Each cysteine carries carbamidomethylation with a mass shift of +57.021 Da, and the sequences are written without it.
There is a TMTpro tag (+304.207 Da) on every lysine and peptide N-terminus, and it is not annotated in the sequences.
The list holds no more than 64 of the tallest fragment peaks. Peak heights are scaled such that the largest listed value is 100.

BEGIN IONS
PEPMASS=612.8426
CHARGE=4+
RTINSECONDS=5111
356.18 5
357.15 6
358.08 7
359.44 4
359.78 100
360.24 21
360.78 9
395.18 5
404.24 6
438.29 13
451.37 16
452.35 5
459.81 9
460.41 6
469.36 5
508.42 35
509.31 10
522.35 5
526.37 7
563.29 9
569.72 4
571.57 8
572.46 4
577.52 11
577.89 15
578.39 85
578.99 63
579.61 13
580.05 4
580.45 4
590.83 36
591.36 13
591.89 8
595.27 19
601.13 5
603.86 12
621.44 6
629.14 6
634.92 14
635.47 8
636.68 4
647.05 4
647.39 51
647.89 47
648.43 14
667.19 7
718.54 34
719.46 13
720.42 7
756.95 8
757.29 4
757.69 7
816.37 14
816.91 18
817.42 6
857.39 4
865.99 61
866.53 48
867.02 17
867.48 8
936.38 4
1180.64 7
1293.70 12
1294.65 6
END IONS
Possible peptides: {"ATNESEDEIPQLVPIGK": 0.99}
Modified residues: only the fixed ones | Chemical formula: C95[13C]14H180N22[15N]4O36 | Monoisotopic mass: 2447.3405 Da | Error: +0.3 ppm | Backbone bonds with an ion: 9 of 16 | Protein's organism: Homo sapiens | Neutral mass: 2447.341 Da | Order not shown by the fragments: A1-N3, E4-E6, D7-E8, P10-L12
Fragment matches:
359.78	y4^2+
451.37	y1
452.35	y1 isotope
508.42	y2
509.31	y2 isotope
578.39	y8^2+
590.83	b8^2+
591.36	b3
621.44	y3
634.92	y9^2+
647.39	b9^2+
718.54	y4
719.46	y4 isotope
756.95	y11^2+
816.37	b12^2+
865.99	b13^2+
936.38	b6
1180.64	b8
1293.70	b9
1294.65	b9 isotope

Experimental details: The sample is from Homo sapiens. Sample details: material: cultured cells; extract: OOPS interface (RNA-bound proteins); mixed conditions: mesothelioma patient-derived cell lines 7T, 8T, 13T and healthy primary control cells. Digestion enzyme: trypsin. The measurements used Orbitrap Fusion Lumos as the mass spectrometer and CID for fragmentation. Expect fragment mass errors of up to 0.5 m/z.